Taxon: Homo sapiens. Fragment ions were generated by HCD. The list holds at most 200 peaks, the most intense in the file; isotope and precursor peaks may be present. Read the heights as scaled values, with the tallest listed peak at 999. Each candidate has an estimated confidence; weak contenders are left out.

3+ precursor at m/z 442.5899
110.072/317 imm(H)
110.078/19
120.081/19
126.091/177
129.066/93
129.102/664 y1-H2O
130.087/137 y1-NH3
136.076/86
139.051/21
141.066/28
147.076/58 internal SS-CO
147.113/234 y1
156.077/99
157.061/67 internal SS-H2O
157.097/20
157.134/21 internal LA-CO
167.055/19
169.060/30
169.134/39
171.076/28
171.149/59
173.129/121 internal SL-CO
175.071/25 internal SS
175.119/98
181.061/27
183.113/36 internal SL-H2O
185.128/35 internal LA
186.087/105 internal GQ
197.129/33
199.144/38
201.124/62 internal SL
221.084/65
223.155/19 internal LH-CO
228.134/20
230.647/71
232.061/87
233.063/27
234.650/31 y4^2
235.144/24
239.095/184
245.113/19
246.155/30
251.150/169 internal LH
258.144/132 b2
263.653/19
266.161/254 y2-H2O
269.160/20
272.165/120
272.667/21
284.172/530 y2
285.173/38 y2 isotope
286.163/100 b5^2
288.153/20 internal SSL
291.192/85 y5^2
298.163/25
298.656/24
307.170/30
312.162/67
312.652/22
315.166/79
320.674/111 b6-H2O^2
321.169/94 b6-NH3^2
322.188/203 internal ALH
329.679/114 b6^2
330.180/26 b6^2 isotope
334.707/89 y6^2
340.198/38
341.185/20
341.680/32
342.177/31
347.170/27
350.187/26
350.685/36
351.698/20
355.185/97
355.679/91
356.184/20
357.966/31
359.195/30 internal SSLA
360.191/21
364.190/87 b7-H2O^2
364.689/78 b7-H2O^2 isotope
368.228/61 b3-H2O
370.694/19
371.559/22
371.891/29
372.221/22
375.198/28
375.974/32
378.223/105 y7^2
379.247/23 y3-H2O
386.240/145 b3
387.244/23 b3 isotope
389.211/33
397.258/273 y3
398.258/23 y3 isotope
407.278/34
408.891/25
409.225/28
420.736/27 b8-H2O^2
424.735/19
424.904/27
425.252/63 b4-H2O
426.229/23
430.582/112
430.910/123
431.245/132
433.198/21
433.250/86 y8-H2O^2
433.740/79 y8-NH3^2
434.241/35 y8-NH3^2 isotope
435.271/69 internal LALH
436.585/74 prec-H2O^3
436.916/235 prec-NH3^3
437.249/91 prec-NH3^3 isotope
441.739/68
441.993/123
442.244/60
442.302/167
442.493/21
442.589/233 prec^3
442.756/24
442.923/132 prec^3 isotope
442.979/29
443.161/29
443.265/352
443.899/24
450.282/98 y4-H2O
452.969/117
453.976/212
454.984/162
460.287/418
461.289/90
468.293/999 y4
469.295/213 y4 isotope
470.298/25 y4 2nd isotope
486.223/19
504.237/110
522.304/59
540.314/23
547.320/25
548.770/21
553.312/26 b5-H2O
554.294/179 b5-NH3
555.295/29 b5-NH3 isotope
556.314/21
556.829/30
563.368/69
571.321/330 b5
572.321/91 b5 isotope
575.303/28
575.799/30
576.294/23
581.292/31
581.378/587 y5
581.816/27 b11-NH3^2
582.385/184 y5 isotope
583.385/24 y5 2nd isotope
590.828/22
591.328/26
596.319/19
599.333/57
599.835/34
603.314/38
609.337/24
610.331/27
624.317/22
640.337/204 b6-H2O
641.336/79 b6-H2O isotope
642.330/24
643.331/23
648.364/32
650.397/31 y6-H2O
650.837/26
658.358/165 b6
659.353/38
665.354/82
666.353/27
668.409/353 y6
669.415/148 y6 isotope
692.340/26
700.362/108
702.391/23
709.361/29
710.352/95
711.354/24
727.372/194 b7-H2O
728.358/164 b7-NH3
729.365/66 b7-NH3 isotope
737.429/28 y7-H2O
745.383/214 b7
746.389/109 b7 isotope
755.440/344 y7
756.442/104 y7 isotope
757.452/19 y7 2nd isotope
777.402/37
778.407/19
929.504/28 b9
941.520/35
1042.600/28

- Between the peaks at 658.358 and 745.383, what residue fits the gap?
  The spacing comes out at 87.025. That corresponds to serine (S), residue mass 87.032.

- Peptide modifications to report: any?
  Yes. Modification(s): acetylation on the N-terminus.

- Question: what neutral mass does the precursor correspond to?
  Neutral mass: 1324.748 Da; formula: (m/z − 1.00728) × 3.

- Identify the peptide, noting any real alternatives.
  [Acetyl]-KSKGQSSLALHK (98%)

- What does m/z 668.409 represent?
  m/z 668.409 is identified as y6, representing the last 6 residues (SLALHK), charge 1+.

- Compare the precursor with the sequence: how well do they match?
  Calculated m/z 442.5894 implies an error of +1.2 ppm.

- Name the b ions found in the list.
  b2, b3, b5, b6, b7 and b9.